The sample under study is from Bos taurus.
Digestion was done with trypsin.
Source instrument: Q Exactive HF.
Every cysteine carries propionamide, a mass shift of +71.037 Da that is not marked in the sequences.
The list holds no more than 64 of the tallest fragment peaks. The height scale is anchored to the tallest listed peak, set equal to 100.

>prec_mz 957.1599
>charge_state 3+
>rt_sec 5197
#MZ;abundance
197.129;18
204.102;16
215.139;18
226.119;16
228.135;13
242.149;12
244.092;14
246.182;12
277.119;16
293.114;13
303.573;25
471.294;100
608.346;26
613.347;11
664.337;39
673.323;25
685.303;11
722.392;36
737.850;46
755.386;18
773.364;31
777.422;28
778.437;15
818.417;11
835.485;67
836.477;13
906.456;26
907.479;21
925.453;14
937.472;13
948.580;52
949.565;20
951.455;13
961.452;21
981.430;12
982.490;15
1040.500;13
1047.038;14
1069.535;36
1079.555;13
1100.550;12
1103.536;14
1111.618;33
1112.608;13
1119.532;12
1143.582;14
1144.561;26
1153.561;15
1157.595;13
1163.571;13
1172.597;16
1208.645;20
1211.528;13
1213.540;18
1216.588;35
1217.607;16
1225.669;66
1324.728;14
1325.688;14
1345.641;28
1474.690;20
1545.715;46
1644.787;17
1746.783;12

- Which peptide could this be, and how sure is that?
  GLENLHLEYFEEAVNYLLNHPQVK (secure, 99%)

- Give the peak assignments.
  226.12 int. PQ | 228.14 int. NL | 244.09 int. EN | 246.18 y2 | 277.12 int. FE | 293.11 int. EY | 471.29 y4 | 608.35 y5 | 613.35 y10 2+ | 664.34 b6 | 673.32 b11 2+ | 722.39 y6 | 737.85 b12 2+ | 773.36 b13 2+ | 777.42 b7 | 818.42 y14-H2O 2+ | 835.49 y7 | 906.46 b8 | 948.58 y8 | 961.45 b16 2+ | 982.49 y16 2+ | 1047.04 y17 2+ | 1069.54 b9 | 1111.62 y9 | 1163.57 y19-NH3 2+ | 1208.65 y10-NH3 | 1216.59 b10 | 1225.67 y10 | 1324.73 y11 | 1345.64 b11 | 1474.69 b12 | 1545.72 b13 | 1644.79 b14